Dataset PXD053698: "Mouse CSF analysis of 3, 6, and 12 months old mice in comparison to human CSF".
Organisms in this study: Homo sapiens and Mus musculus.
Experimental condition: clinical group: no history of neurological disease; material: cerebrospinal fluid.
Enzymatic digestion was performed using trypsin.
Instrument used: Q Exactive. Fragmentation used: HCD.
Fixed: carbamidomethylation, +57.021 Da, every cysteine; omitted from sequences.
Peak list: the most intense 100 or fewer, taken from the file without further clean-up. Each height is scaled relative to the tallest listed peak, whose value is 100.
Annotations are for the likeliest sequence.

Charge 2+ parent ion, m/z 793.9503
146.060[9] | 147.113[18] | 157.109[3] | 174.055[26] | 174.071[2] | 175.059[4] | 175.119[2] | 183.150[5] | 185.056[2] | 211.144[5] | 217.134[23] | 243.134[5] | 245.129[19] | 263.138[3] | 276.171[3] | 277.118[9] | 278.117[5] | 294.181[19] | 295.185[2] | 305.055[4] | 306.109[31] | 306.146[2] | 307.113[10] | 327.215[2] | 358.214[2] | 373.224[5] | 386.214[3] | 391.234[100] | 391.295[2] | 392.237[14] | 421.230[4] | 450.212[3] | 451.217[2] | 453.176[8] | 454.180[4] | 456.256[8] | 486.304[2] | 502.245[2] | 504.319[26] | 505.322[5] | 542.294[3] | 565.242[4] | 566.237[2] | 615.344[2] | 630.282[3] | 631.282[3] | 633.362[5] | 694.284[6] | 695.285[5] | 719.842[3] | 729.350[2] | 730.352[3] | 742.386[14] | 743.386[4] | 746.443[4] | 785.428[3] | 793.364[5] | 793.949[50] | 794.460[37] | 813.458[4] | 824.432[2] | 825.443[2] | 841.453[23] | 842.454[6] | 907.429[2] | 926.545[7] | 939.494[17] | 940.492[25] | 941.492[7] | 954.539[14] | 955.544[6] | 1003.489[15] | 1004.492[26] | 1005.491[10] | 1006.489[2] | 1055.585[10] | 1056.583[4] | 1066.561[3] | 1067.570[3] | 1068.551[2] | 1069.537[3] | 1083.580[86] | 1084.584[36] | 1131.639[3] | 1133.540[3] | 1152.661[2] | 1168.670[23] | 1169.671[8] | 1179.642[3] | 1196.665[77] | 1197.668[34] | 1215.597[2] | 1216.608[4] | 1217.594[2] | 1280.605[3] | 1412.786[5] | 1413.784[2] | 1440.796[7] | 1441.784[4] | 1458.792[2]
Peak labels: 147.113 [y1 +K]; 294.181 [y2 +F]; 391.234 [y3 +P]; 504.319 [y4 +L]; 633.362 [y5 +E]; 746.443 [y6 +L]; 1131.639 [y10]; 327.215 [b3 +RVA]; 456.256 [b4 +E]; 742.386 [b7 +GTQ]; 841.453 [b8 +V]; 421.230 [b8++]; 954.539 [b9 +L]; 1083.580 [b10 +E]; 542.294 [b10++]; 1196.665 [b11 +L]; 1440.796 [b13 +PF]; 276.171 [y2-H2O]; 373.224 [y3-H2O]; 1412.786 [y13-H2O]; 824.432 [b8-NH3]; 1066.561 [b10-NH3]; 1179.642 [b11-NH3]; 813.458 [a8]; 926.545 [a9]; 1055.585 [a10]; 1168.670 [a11]; 793.949 [precursor++]; 183.150 [int LP-CO]; 211.144 [int LP]; 217.134 [int PF-CO]; 243.134 [int LE]; 245.129 [int PF]; 358.214 [int LPF]; 295.185 [y2 M+1]; 392.237 [y3 M+1]; 505.322 [y4 M+1]; 743.386 [b7 M+1]; 842.454 [b8 M+1]; 955.544 [b9 M+1]; 1056.583 [a10 M+1]; 1067.570 [b10-NH3 M+1]; 1084.584 [b10 M+1]; 1169.671 [a11 M+1]; 1197.668 [b11 M+1]; 1413.784 [y13-H2O M+1]
Top candidate: RVAEGTQVLELPFK, probability 99%
PTMs: none
Elemental formula: C72H119N19O21
Theoretical neutral mass: 1585.8828 Da
Intensity explained: 67%
Backbone bonds with an ion: 9 of 13
Order not fixed by the main ion series: R1-A3, G5-Q7